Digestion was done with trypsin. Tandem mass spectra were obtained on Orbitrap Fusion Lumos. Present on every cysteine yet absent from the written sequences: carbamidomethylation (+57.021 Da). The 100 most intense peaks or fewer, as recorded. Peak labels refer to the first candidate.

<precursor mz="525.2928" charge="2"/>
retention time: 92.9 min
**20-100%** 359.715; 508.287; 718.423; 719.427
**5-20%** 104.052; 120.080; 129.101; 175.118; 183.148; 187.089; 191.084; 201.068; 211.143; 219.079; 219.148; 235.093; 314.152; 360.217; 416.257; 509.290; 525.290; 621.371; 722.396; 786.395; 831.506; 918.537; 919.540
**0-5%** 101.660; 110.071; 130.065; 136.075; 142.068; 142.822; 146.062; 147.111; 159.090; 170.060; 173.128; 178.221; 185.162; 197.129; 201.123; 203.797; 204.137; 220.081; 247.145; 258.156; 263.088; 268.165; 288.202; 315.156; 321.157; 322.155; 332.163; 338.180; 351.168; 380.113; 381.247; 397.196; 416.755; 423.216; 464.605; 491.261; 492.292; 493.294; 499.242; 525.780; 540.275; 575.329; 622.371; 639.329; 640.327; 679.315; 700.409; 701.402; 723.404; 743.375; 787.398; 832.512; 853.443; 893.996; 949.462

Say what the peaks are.
y1+ (175.12) | y2+ (338.18) | y4+ (508.29) | y5+ (621.37) | y6+ (718.42) | y6++ (359.72) | y7+ (831.51) | y7++ (416.26) | y8+ (918.54) | b2+ (219.08) | b3+ (332.16) | y2-NH3+ (321.16) | y4-NH3+ (491.26) | y6-NH3+ (701.40) | b2-H2O+ (201.07) | b3-H2O+ (314.15) | a2+ (191.08) | prec++ (525.29) | internal SL-CO (173.13) | internal LP-CO (183.15) | internal SL (201.12) | internal LP (211.14) | internal PIG (268.17) | internal LPIG (381.25) | imm M (104.05) | imm Y (136.08) | b2+ isotope (220.08) | b3-H2O+ isotope (315.16) | y6++ isotope (360.22) | y7++ isotope (416.76) | y4+ isotope (509.29) | y5+ isotope (622.37) | y6+ isotope (719.43) | y7+ isotope (832.51) | y8+ isotope (919.54)

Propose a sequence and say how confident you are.
1. MSLPIGIYR - 99%